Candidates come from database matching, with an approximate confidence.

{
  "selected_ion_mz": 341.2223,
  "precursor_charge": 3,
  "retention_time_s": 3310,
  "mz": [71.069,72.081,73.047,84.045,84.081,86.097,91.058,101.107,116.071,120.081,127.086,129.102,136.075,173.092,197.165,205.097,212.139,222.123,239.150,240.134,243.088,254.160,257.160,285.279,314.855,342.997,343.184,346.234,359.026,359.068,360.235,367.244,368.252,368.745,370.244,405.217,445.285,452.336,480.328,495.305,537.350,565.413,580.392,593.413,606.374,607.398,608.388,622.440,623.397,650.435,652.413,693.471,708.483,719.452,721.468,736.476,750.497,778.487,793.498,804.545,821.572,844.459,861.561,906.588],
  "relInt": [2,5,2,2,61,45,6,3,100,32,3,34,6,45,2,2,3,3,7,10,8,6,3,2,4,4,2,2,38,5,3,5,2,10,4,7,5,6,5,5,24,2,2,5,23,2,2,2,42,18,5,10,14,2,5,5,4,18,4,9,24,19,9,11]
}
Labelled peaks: 116.071 -> y1 +P, 173.092 -> y2 +G, 652.413 -> y6, 257.160 -> b2 +KQ, 370.244 -> b3 +I, 623.397 -> b5 +PR, 736.476 -> b6 +I, 368.745 -> b6++, 906.588 -> b8 +LG, 239.150 -> b2-H2O, 240.134 -> b2-NH3, 120.081 -> b2-H2O++, 606.374 -> b5-NH3, 719.452 -> b6-NH3, 360.235 -> b6-NH3++, 445.285 -> b8-NH3++, 101.107 -> a1, 708.483 -> a6, 254.160 -> internal PR, 367.244 -> internal IPR, 480.328 -> internal IPRI, 495.305 -> internal QIPR, 537.350 -> internal PRILG, 84.045 -> Q-NH3 immonium, 84.081 -> K-NH3 immonium, 86.097 -> L/I immonium
Candidate: KQIPRILGP (99%)
Modified residues: none; Chemical formula: C47H84N14O11; Monoisotopic mass: 1020.6444 Da; Intensity explained: 63%; Bonds covered: 6 of 8; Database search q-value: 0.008; Order not fixed by the main ion series: K1-Q2, P4-R5

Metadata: The sample was prepared from Homo sapiens. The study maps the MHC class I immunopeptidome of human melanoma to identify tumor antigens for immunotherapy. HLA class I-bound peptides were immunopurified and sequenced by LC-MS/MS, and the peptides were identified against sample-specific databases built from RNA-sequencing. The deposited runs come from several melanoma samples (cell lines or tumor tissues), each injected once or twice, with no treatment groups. Sample conditions: extract: MHC class I immunoprecipitated peptides. Digestion: none; peptides measured without protease treatment. Mass spectrometer used: orbitrap.